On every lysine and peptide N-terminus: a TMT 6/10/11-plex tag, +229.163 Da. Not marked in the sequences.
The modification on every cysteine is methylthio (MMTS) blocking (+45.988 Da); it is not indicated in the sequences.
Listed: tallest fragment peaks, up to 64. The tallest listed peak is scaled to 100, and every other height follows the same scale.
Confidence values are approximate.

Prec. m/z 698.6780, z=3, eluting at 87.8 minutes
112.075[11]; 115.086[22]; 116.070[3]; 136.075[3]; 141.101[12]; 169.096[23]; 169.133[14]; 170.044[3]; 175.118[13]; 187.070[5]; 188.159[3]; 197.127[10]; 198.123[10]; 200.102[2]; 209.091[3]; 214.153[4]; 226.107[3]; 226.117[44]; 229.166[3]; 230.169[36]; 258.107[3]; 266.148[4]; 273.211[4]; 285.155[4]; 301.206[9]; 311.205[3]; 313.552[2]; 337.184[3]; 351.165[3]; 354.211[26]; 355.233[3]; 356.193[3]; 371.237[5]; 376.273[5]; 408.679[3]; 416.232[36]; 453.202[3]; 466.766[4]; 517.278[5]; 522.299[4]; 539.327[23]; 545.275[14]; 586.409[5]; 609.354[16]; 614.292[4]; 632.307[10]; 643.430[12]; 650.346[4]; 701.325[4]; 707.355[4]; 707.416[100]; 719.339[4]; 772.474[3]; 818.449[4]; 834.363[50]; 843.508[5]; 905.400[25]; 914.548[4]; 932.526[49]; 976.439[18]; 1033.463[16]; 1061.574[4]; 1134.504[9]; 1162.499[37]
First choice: ADESSDAAGEPQPAPAPVR [99%]
Mods: only the fixed ones
Calculated mass: 2093.0228 Da
Share of listed intensity explained: 82%
Backbone bonds with an ion: 14 of 18
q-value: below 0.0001
Order taken from the database: P11-Q12, P13-A14, P15-A16, P17-V18
Assignments:
int(PA-CO)	141.10
int(PA)	169.10
int(PV-CO)	169.13
y1	175.12
int(DA)	187.07
int(PV)	197.13
int(PQ-CO)	198.12
int(AAG)	200.10
int(PQ)	226.12
intact tag	230.17
int(DAA)	258.11
int(PAP)	266.15
a1	273.21
b1	301.21
int(PAPA)	337.18
y7++	354.21
y3	371.24
b2	416.23
y9++	466.77
a3	517.28
y5-NH3	522.30
y5	539.33
b3	545.28
b4-H2O	614.29
b4	632.31
b5-H2O	701.33
y7	707.42
b5	719.34
y8-NH3	818.45
b6	834.36
b7	905.40
y9	932.53
b8	976.44
b9	1033.46
y10	1061.57
a10	1134.50
b10	1162.50

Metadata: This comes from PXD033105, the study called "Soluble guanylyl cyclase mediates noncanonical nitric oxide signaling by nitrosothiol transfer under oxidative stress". The study's record names Mus musculus and Rattus norvegicus. The study asks how soluble guanylyl cyclase (GC1) alpha subunit transfers nitrosothiols to other proteins (transnitrosation) under oxidative stress, including to oxidized thioredoxin 1 and RhoA. Cysteine S-nitrosation targets were identified by TMT-labelled quantitative proteomics with biotin-switch enrichment of modified peptides. Digestion enzyme: trypsin. The instrument was Q Exactive HF.